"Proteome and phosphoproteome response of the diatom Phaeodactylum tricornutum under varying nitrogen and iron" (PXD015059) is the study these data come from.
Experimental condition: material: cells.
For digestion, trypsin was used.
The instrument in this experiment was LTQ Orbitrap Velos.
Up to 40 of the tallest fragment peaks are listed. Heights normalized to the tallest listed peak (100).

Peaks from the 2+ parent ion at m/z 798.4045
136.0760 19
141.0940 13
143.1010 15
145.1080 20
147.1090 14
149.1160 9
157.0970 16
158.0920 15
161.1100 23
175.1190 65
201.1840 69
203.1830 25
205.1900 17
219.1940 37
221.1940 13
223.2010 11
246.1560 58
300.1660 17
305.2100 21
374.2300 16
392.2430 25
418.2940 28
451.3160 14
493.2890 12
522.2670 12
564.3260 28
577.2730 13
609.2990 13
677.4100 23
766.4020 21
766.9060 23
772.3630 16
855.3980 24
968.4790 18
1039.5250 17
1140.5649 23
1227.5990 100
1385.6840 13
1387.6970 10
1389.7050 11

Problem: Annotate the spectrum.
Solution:
175.1190  y1 +R
246.1560  y2 +A
522.2670  y4 +FE
609.2990  y5 +S
772.3630  y6 +Y
392.2430  b1 +[iTRAQ8plex]-S
493.2890  b2 +T
564.3260  b3 +A
677.4100  b4 +L
158.0920  y1-NH3
855.3980  y7-CH4SO
968.4790  y8-CH4SO
1039.5250  y9-CH4SO
1140.5649  y10-CH4SO
766.4020  parent-CH4SO^2
136.0760  Y immonium
305.2100  tag ion
766.9060  parent-CH4SO^2 13C

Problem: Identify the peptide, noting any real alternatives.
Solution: [iTRAQ8plex]-STALM[Oxidation]YSFEAR 0.99

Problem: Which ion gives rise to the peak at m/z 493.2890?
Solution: The peak at m/z 493.2890 is assigned to b2, which represents the first 2 residues (ST), charge 1+.

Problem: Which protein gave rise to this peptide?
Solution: Uncharacterized protein (PTTT1_LOCUS46968, A0A8J9X6H3), residues 17 to 27.